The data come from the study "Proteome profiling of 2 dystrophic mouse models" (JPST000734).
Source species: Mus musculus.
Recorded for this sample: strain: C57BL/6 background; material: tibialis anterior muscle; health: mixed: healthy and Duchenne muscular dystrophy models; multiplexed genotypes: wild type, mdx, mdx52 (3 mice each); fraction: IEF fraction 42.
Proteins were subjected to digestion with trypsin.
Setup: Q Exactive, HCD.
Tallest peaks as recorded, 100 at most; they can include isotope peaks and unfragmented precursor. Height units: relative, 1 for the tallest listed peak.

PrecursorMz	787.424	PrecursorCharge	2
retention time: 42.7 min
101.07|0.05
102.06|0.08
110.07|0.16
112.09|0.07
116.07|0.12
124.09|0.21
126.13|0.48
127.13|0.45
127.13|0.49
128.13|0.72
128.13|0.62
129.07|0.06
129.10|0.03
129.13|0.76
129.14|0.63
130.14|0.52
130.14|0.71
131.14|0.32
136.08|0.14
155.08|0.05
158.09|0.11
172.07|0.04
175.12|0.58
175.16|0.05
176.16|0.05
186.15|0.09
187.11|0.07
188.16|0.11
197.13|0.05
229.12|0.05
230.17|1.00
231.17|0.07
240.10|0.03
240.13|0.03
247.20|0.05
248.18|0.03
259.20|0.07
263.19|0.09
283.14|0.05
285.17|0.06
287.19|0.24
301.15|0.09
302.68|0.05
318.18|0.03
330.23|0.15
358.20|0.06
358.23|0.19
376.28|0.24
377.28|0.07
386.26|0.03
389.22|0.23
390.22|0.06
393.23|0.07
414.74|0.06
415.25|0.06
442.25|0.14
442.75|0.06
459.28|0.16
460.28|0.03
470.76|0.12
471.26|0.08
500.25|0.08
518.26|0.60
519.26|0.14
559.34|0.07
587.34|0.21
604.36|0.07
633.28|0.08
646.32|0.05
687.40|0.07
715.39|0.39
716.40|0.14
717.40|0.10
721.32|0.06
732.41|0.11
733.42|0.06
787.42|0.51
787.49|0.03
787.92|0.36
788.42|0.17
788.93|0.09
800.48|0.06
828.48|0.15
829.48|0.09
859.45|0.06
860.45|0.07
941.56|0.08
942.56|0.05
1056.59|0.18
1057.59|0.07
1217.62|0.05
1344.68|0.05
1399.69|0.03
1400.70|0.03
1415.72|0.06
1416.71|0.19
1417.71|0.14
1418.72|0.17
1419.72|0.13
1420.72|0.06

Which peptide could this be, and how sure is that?
(+229.16)-GATQQILDEAE(+14.02)R 0.90

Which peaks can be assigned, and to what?
101.07 [immonium Q]; 102.06 [immonium E]; 112.09 [immonium R-NH3]; 126.13 [reporter]; 127.13 [reporter]; 127.13 [reporter]; 128.13 [reporter]; 128.13 [reporter]; 129.13 [reporter]; 129.14 [reporter]; 130.14 [reporter]; 130.14 [reporter]; 131.14 [reporter]; 158.09 [y_1-NH3]; 175.12 [y_1]; 229.12 [int(LD)]; 230.17 [tag ion]; 231.17 [tag ion M+1]; 259.20 [a_1]; 287.19 [b_1]; 301.15 [y_2-NH3]; 318.18 [y_2]; 330.23 [a_2]; 358.23 [b_2]; 389.22 [y_3]; 390.22 [y_3 M+1]; 459.28 [b_3]; 460.28 [b_3 M+1]; 471.26 [int(TQQI)]; 500.25 [y_4-H2O]; 518.26 [y_4]; 519.26 [y_4 M+1]; 559.34 [a_4]; 587.34 [b_4]; 633.28 [y_5]; 687.40 [a_5]; 715.39 [b_5]; 716.40 [b_5 M+1]; 717.40 [b_5 M+2]; 787.42 [precursor^2+]; 787.92 [precursor^2+ M+1]; 788.42 [precursor^2+ M+2]; 788.93 [precursor^2+ M+3]; 800.48 [a_6]; 828.48 [b_6]; 829.48 [b_6 M+1]; 859.45 [y_7]; 941.56 [b_7]; 942.56 [b_7 M+1]; 1056.59 [b_8]; 1057.59 [b_8 M+1]

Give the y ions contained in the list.
y1, y2, y3, y4, y5 and y7.